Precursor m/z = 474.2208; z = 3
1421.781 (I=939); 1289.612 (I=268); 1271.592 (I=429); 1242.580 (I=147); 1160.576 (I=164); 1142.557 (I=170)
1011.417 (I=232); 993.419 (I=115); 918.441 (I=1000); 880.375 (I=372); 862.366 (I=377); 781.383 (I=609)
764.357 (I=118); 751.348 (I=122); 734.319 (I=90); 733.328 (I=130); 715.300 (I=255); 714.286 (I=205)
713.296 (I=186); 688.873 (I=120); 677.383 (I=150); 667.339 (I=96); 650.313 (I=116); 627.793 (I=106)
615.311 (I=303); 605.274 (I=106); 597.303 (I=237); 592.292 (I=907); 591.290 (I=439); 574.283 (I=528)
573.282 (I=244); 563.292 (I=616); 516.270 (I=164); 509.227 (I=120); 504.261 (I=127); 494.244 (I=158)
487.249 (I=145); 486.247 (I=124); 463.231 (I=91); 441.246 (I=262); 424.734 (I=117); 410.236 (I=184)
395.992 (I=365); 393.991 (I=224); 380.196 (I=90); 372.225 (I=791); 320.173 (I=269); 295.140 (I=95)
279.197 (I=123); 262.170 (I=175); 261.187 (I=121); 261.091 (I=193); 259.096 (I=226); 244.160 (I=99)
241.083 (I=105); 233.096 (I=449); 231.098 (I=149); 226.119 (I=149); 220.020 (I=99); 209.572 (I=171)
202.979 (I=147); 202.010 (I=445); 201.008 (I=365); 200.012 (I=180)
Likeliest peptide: MEELHNQEMQK(+4) - 99%
Modifications: a SILAC label on K11
Monoisotopic mass: 1419.6424 Da
Precursor error: -1.3 ppm
Bond coverage: 8 of 10
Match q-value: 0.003
Observed mass: 1419.641 Da
Residues whose order the peaks leave open: Q7-E8, Q10-K11
Peaks accounted for:
279.197,y2
410.236,y3
667.339,y5
781.383,y6
918.441,y7
516.270,y8^2+
1160.576,y9
1289.612,y10
261.091,b2
1011.417,b8
261.187,y2-H2O
262.170,y2-NH3
650.313,y5-NH3
764.357,y6-NH3
1142.557,y9-H2O
1271.592,y10-H2O
993.419,b8-H2O
233.096,a2
380.196,ELH internal
494.244,ELHN internal

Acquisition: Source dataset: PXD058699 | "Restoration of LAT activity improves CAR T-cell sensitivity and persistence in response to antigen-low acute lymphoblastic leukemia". The material is from Homo sapiens. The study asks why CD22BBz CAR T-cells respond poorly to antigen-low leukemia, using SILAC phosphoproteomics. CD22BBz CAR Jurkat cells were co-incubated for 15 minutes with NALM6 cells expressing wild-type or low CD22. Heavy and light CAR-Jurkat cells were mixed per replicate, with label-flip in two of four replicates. enzyme=trypsin. The data come from Q Exactive HF-X. Fragments with a clear isotope pattern were recalculated as singly charged ions.